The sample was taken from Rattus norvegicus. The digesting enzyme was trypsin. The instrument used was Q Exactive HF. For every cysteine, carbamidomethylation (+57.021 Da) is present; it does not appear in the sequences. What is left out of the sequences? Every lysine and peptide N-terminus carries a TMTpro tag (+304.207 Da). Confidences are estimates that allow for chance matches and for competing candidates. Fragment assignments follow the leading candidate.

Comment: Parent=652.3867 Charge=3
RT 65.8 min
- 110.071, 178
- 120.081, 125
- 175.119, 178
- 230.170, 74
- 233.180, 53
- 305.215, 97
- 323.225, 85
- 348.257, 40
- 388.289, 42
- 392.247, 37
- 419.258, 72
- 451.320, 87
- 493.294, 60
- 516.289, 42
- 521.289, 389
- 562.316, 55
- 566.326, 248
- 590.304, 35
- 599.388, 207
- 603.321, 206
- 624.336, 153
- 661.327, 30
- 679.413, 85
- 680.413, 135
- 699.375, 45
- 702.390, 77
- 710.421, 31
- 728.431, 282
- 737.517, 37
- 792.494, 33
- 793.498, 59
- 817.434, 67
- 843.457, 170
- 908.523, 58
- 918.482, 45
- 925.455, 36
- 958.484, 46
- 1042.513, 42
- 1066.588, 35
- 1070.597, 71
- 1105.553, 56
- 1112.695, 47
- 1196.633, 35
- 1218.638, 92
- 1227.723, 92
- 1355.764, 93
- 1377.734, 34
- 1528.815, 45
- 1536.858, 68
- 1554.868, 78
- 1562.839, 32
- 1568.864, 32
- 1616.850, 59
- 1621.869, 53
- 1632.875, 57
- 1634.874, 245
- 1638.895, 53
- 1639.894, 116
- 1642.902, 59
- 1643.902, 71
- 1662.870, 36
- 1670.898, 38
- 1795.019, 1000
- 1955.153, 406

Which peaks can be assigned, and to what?
Imm-F at 120.081; y1 at 175.119; tag ion at 305.215; y5 at 599.388; y6-H2O at 710.421; y6 at 728.431; b1 at 737.517; y7 at 843.457; y8 at 958.484; y9 at 1105.553; b4 at 1112.695; y10 at 1218.638; b5 at 1227.723; b8-H2O at 1536.858; b8 at 1554.868; parent at 1955.153

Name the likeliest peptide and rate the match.
KLFDDEPTIIR - 0.99
Probable second peptide in the scan: NFILDQTNVSAAAQR (3+), giving y5 at 516.289; b2 at 566.326; y6 at 603.321; b3 at 679.413; y7 at 702.390; b4 at 792.494